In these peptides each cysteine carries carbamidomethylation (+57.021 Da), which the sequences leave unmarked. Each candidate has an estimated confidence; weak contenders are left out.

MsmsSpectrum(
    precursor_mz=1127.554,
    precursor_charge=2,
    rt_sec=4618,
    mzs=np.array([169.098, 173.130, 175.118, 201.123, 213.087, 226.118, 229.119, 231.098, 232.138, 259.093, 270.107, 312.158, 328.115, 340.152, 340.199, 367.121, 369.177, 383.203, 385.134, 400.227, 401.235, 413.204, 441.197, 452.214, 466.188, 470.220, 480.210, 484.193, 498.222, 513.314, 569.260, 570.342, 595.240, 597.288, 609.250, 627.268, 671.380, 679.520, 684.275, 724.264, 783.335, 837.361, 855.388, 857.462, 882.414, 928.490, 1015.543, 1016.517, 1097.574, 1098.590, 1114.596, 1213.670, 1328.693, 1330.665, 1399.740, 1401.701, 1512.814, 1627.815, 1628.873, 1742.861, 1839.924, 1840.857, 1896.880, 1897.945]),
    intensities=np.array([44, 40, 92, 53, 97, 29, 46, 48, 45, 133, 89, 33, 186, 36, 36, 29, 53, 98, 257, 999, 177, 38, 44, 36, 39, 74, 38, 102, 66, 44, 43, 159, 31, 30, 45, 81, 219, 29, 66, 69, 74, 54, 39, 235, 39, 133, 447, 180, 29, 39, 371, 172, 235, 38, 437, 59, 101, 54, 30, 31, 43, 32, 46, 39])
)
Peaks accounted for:
175.118	y(1) +R
232.138	y(2) +G
400.227	y(4) +PA
513.314	y(5) +I
570.342	y(6) +G
671.380	y(7) +T
857.462	y(8) +W
928.490	y(9) +A
1015.543	y(10) +S
1114.596	y(11) +V
1213.670	y(12) +V
1328.693	y(13) +D
1399.740	y(14) +A
1512.814	y(15) +I
1627.815	y(16) +D
1742.861	y(17) +D
1839.924	y(18) +P
259.093	b(2) +EE
627.268	b(6)
855.388	b(8) +DI
383.203	y(4)-NH3
1097.574	y(11)-NH3
340.152	b(3)-H2O
609.250	b(6)-H2O
724.264	b(7)-H2O
837.361	b(8)-H2O
231.098	a(2)
169.098	internal-PA
201.123	internal-EV-CO
213.087	internal-PD
226.118	internal-PAG
229.119	internal-EV
270.107	internal-GPD
328.115	internal-PDD
369.177	internal-VGPD
385.134	internal-GPDD
441.197	internal-PDDI
Candidates, best first:
- EEVGPDDIADVVSAWTGIPAGR (99%)
Elemental formula: C98H152N26O35; Backbone bonds with an ion: 18 of 21; Measured neutral mass: 2253.093 Da; Stretches of unproven order: V3-G4, P19-A20

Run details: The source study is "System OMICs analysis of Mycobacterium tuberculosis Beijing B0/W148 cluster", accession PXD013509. The sample material stems from Mycobacterium tuberculosis. Sample details: material: cells; medium: Middlebrook 7H9 with OADC; extract: whole-cell lysate, in-gel trypsin digest. Proteins were digested with trypsin. Measurements were performed with Q Exactive as the instrument.